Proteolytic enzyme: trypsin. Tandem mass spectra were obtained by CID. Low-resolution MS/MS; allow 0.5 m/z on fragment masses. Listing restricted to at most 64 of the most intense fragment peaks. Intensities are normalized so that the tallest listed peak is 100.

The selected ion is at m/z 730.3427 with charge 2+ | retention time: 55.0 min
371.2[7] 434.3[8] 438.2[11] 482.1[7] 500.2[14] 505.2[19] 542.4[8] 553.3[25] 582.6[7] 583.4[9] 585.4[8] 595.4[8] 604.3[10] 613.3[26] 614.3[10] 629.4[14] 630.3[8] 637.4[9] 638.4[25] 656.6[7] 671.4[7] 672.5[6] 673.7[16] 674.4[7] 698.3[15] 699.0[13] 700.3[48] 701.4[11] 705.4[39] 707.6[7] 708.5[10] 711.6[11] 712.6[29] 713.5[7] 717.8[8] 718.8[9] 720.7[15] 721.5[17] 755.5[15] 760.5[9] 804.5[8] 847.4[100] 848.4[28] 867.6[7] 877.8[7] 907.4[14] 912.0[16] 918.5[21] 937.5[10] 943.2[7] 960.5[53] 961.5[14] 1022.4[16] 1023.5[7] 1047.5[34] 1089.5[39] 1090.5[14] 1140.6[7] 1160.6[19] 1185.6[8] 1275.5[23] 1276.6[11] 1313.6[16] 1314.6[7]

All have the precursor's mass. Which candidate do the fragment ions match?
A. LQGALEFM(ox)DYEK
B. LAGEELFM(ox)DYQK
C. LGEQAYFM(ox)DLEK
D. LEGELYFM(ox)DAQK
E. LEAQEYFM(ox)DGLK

Answer: B
Ion matches (b and y): 5 for A, 17 for B, 4 for C, 8 for D and 2 for E.

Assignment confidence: confident, 99%
Fragment matches:
847.4 y6+
960.5 y7+
700.3 y5+
1089.5 y8+
848.4 y6+ isotope
613.3 b6+
638.4 y10++
553.3 y4+
1275.5 y10+
721.5 p-H2O++
673.7 y11++
1022.4 b9+
1313.6 b11+
907.4 b8+
961.5 y7+ isotope
1090.5 y8+ isotope
500.2 b5+
1276.6 y10+ isotope
701.4 y5+ isotope
438.2 y3+
614.3 b6+ isotope
760.5 b7+
1185.6 b10+
585.4 a6+
595.4 b6-H2O+
1023.5 b9+ isotope
371.2 b4+
1314.6 b11+ isotope